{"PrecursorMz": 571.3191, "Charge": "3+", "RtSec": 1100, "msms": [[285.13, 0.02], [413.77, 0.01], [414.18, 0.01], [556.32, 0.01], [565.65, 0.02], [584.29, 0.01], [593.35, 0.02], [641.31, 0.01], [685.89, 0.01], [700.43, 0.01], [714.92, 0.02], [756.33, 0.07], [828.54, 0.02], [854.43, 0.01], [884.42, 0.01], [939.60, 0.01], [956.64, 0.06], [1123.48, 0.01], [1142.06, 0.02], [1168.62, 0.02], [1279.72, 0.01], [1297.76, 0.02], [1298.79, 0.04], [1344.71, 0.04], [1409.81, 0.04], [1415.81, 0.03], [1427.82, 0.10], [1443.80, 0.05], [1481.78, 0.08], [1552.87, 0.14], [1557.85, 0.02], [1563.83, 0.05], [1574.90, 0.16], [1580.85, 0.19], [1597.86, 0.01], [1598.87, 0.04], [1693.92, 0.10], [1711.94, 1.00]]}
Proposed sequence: HFELGGDKKRKGQVI
Probability: 0.99
Formula: C76H126N24O21
Mass error: -10.2 ppm
Share of listed intensity explained: 85%
Bond coverage: 12 of 14
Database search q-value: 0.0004
Measured neutral mass: 1710.935 Da
Fragment assignments: prec = 1711.94, b14 = 1580.85, y14 = 1574.90, a14 = 1552.87, y13 = 1427.82, b13 = 1481.78, b7 = 756.33, y8 = 956.64, b14-NH3 = 1563.83, y13-H2O = 1409.81, y12 = 1298.79, y14-NH3 = 1557.85, b10 = 1168.62, y7 = 828.54, y11^2+ = 593.35, prec-NH3^3+ = 565.65, b2 = 285.13, y6 = 700.43, b11-NH3 = 1279.72, y10-NH3^2+ = 556.32, b5 = 584.29, b3 = 414.18, b8 = 884.42, b6 = 641.31, y8-NH3 = 939.60

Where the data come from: Organism: Homo sapiens. Sample conditions: material: pleural effusion cells; clinical group: epithelioid malignant pleural mesothelioma; extract: HLA class I peptides (W6/32 immunoprecipitation). Digestion: none; peptides measured without protease treatment. Which instrument? Bruker Daltonics timsTOF series.